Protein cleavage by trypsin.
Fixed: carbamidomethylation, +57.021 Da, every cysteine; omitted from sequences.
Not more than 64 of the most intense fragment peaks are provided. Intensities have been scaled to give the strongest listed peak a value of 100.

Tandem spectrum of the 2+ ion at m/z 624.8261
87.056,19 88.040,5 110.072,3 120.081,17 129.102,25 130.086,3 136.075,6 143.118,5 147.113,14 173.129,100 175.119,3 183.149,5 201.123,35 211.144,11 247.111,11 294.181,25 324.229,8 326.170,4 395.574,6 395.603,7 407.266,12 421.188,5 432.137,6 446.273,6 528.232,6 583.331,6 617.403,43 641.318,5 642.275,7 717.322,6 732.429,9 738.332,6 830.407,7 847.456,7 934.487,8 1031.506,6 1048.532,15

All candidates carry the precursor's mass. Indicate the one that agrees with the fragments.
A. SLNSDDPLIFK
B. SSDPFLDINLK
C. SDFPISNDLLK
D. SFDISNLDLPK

Choice A, SLNSDDPLIFK. A count of matched b and y ions gives 9 for A, 1 for B, 1 for C and 1 for D.

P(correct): 0.99
Identified fragments: 147.113: y1 +K; 294.181: y2 +F; 407.266: y3 +I; 617.403: y5 +PL; 732.429: y6 +D; 847.456: y7 +D; 934.487: y8 +S; 1048.532: y9 +N; 201.123: b2 +SL; 129.102: y1-H2O; 130.086: y1-NH3; 1031.506: y9-NH3; 173.129: a2; 183.149: internal PL-CO; 211.144: internal PL; 324.229: internal PLI; 326.170: internal DPL; 432.137: internal NSDD; 87.056: immonium N; 88.040: immonium D; 120.081: immonium F